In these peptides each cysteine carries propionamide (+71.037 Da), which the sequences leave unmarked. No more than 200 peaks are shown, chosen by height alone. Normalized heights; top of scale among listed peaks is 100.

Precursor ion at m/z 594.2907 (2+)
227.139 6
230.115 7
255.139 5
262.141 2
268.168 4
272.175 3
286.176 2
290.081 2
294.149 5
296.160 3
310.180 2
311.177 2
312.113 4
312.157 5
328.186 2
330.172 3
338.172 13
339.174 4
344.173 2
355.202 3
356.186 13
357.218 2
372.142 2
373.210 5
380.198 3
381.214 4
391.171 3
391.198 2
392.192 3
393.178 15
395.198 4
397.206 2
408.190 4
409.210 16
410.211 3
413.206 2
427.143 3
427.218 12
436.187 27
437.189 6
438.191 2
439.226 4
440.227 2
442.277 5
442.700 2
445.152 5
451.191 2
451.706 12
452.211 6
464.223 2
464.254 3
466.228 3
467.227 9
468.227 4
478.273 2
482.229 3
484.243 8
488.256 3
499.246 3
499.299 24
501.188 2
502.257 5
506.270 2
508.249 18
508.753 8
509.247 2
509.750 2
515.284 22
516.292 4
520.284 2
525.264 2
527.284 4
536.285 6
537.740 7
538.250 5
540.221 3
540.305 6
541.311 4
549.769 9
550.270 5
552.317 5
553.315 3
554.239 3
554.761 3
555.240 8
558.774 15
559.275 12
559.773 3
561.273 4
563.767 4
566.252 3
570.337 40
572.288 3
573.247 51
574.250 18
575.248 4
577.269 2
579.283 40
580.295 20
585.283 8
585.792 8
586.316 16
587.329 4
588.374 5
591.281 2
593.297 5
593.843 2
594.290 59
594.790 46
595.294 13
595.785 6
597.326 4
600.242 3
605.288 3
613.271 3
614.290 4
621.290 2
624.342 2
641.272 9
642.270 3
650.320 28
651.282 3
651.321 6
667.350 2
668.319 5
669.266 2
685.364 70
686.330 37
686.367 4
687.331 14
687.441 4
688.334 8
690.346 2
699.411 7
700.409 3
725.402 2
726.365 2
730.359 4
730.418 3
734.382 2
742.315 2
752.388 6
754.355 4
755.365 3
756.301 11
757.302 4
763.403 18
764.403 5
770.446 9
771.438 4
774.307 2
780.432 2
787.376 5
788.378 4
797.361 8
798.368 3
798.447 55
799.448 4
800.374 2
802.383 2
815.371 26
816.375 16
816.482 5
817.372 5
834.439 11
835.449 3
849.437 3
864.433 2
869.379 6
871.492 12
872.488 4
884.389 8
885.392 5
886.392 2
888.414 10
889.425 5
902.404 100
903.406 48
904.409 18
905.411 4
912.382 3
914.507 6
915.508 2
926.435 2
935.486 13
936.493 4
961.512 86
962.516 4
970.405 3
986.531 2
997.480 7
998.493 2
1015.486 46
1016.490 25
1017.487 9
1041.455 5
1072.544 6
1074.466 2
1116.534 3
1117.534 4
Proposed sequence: ATLSELHCDK
How sure: 99%
Mods: only the fixed ones
Chemical formula: C49H82N14O18S
Error: +1.4 ppm
Matched intensity: 46%
Bond coverage: 9 of 9
Protein: Hemoglobin subunit beta (HBB, P68871)
Neutral mass: 1186.567 Da
Termini: one end was not made by the enzyme
Stretches of unproven order: none
Fragment assignments:
902.404: y7
594.290: precursor^2
573.247: y4
903.406: y7 13C
594.790: precursor^2 13C
1015.486: y8
686.330: y5
436.187: y3
815.371: y6
1016.490: y8 13C
904.409: y7 13C2
574.250: y4 13C
508.249: y8^2
816.375: y6 13C
558.774: y9^2
687.331: y5 13C
595.294: precursor^2 13C2
559.275: y9^2 13C
451.706: y7^2
549.769: y9-H2O^2
467.227: internal-SELH
1017.487: y8 13C2
555.240: y4-H2O
688.334: y5 13C2
585.283: precursor-H2O^2
797.361: y6-H2O
484.243: b5-H2O
884.389: y7-H2O
508.753: y8^2 13C
997.480: y8-H2O
752.388: b7
452.211: y7^2 13C
437.189: y3 13C
373.210: b4
1041.455: b9
817.372: y6 13C2
885.392: y7-H2O 13C
668.319: y5-H2O
550.270: y9-H2O^2 13C
502.257: b5
268.168: b3-H2O
408.190: y6^2
905.411: y7 13C3
597.326: b6-H2O
468.227: internal-SELH 13C
1117.534: y9 13C
575.248: y4 13C2
427.143: internal-HCD
355.202: b4-H2O
499.246: y8-H2O^2
559.773: y9^2 13C2
540.221: internal-LHCD
798.368: y6-H2O 13C
1116.534: y9
554.239: internal-ELHC
438.191: y3 13C2
886.392: y7-H2O 13C2
926.435: b8
286.176: b3
734.382: b7-H2O
442.700: y7-H2O^2
262.141: y2

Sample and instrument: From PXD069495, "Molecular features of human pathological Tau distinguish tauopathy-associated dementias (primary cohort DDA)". The sample material stems from Homo sapiens. Recorded for this sample: material: cerebral cortex; clinical group: chronic traumatic encephalopathy; extract: sarkosyl-insoluble fraction. The proteins had been digested by trypsin. Acquisition instrument: timsTOF Pro.